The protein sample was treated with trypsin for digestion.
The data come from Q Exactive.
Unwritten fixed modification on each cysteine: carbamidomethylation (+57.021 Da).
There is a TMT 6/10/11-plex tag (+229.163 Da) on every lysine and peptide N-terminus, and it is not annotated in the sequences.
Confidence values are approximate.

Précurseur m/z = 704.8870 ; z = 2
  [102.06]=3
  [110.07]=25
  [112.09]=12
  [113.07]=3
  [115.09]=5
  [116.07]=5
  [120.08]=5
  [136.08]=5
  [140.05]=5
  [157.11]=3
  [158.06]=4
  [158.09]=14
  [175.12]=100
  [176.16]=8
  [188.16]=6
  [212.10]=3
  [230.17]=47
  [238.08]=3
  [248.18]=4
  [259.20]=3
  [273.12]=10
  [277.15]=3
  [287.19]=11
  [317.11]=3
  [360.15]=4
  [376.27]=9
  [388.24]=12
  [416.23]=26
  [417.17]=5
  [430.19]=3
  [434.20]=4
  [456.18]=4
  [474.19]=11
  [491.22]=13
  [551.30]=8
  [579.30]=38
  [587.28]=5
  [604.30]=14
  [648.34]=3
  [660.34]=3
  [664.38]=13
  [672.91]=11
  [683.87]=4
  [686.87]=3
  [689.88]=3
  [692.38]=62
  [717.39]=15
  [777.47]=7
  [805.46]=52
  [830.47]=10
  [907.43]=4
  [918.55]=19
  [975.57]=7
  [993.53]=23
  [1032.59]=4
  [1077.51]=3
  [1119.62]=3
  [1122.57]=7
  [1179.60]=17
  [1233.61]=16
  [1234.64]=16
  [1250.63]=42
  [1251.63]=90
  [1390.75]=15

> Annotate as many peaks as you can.
175.12  y(1)
434.20  y(4)
491.22  y(5)
604.30  y(6)
717.39  y(7)
830.47  y(8)
993.53  y(9)
1122.57  y(10)
287.19  b(1)
416.23  b(2)
579.30  b(3)
692.38  b(4)
805.46  b(5)
918.55  b(6)
975.57  b(7)
1032.59  b(8)
1119.62  b(9)
1234.64  b(10)
157.11  y(1)-H2O
158.09  y(1)-NH3
273.12  y(2)-NH3
360.15  y(3)-NH3
417.17  y(4)-NH3
474.19  y(5)-NH3
587.28  y(6)-NH3
259.20  a(1)
388.24  a(2)
551.30  a(3)
664.38  a(4)
777.47  a(5)
277.15  int YL
317.11  int GGSD
102.06  Imm-E
112.09  Imm-R-NH3
136.08  Imm-Y
230.17  intact tag

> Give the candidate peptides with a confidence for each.
GEYLILGGSDR
Confidence: 0.99